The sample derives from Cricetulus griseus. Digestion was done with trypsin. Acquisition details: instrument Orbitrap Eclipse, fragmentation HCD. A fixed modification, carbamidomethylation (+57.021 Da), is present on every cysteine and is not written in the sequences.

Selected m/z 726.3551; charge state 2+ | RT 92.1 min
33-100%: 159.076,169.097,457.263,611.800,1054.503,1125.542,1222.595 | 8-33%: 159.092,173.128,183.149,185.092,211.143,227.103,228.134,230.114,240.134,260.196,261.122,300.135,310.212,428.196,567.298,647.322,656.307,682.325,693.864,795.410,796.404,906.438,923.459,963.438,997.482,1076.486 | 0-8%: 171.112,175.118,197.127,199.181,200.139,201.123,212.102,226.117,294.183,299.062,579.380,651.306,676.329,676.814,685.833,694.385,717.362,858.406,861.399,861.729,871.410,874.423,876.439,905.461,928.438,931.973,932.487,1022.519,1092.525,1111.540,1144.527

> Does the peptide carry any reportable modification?
No reportable modification.

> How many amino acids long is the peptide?
13 residues in total.

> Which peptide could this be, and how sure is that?
1) SAAPAMQLDCFIK (0.99)

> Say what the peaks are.
159.076 -> b2 | 169.097 -> int. AP | 212.102 -> b3-H2O | 230.114 -> b3 | 240.134 -> int. AAP | 260.196 -> y2 | 300.135 -> int. PAM | 428.196 -> int. PAMQ | 567.298 -> y4 | 611.800 -> y10^2 | 647.322 -> y11^2 | 656.307 -> int. PAMQLD | 682.325 -> y5 | 795.410 -> y6 | 905.461 -> y7-H2O | 906.438 -> y7-NH3 | 923.459 -> y7 | 1054.503 -> y8 | 1125.542 -> y9 | 1222.595 -> y10

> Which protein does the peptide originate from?
Peflin (Pef1, A0A9J7FEH8), residues 241 to 253.

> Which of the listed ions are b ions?
b2 and b3.

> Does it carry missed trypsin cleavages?
None were missed.